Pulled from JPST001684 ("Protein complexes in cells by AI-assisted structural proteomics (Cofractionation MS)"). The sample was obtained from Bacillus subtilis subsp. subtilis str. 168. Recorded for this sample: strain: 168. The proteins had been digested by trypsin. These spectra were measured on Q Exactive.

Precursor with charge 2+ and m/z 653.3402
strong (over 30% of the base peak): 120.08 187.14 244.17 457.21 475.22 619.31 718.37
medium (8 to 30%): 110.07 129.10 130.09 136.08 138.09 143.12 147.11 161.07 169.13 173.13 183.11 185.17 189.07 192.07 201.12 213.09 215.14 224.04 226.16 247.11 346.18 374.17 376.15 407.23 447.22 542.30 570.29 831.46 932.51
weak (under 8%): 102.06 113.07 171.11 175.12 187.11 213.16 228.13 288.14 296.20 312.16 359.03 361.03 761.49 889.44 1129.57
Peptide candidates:
- (pyro)-QYVTIVPDYPK | 0.99
Modified residues: cyclisation to pyroglutamate on the N-terminus | Elemental formula: C63H92N12O18 | Precursor mass error: +0.5 ppm | Bonds covered: 7 of 10 | Organism: Bacillus subtilis | Neutral mass: 1304.666 Da
Peak assignments: 147.11 is y1, 244.17 is y2, 407.23 is y3, 619.31 is y5, 718.37 is y6, 831.46 is y7, 932.51 is y8, 374.17 is b3, 475.22 is b4, 129.10 is y1-H2O, 130.09 is y1-NH3, 226.16 is y2-H2O, 457.21 is b4-H2O, 570.29 is b5-H2O, 247.11 is a2, 346.18 is a3, 447.22 is a4, 173.13 is int VT-CO, 183.11 is int VT-H2O, 185.17 is int IV-CO, 187.14 is int TI-CO, 201.12 is int VT, 213.09 is int PD, 213.16 is int IV, 215.14 is int TI, 312.16 is int VPD, 376.15 is int PDY, 136.08 is immonium Y